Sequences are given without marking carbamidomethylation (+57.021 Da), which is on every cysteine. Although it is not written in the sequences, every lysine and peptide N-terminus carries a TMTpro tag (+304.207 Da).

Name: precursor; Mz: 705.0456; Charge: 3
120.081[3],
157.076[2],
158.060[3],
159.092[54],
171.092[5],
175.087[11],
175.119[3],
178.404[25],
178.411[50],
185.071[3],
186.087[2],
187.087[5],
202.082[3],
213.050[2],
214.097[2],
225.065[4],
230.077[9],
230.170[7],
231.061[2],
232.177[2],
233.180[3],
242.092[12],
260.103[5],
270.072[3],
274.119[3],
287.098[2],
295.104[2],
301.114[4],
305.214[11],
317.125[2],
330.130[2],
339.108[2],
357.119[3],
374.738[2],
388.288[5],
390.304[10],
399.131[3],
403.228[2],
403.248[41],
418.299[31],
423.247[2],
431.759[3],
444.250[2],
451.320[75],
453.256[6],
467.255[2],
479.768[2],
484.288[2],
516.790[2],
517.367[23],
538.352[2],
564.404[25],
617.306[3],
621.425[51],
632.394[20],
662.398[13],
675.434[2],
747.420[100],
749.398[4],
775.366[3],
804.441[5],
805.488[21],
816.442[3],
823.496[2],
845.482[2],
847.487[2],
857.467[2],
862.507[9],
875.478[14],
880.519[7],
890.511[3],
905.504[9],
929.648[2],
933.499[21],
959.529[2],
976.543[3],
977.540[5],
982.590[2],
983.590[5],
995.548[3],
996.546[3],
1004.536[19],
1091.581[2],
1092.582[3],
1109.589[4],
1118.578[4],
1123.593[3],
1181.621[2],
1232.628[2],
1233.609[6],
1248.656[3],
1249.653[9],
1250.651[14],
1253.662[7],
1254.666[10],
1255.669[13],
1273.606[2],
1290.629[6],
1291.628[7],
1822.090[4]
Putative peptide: IVDDWANDGW[Oxidation]GLK, probability 0.90
PTMs: oxidation on W10
Formula: C84[13C]14H147N19[15N]4O28
Theoretical neutral mass: 2112.1137 Da
Mass error: +0.6 ppm
Share of listed intensity explained: 60%
Cleavages seen: 12 of 12
Protein: Calnexin (CANX, P27824)
Taxon: Homo sapiens
Order taken from the database: none
Explained peaks:
451.320: y1
564.404: y2
621.425: y3
823.496: y4
880.519: y5
995.548: y6
1109.589: y7
418.299: b1
517.367: b2
632.394: b3
747.420: b4
933.499: b5
1004.536: b6
1118.578: b7
1233.609: b8
1290.629: b9
805.488: y4-H2O
977.540: y6-H2O
1091.581: y7-H2O
1273.606: b9-NH3
390.304: a1
905.504: a5
976.543: a6
186.087: internal-AN
202.082: internal-ND-CO
230.077: internal-ND
231.061: internal-DD
260.103: internal-GW[Oxidation]
287.098: internal-NDG
301.114: internal-AND
317.125: internal-GW[Oxidation]G
330.130: internal-VDD
159.092: imm W
305.214: cleaved tag
996.546: y6 iso1
1092.582: y7-H2O iso1
1291.628: b9 iso1

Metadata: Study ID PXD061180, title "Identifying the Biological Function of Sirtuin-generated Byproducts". Sample origin: Homo sapiens. Recorded for this sample: strain: HCT116; material: cell lysate; extract: soluble fraction after 48-58 °C heat gradient; multiplexed treatments: water control, O-acetyl-ADP-ribose, ADP-ribose, nicotinamide, NAD, AMP (1 mM each). Enzymatic digestion was performed using trypsin. Instrument: Orbitrap Fusion Lumos (fragmentation by HCD).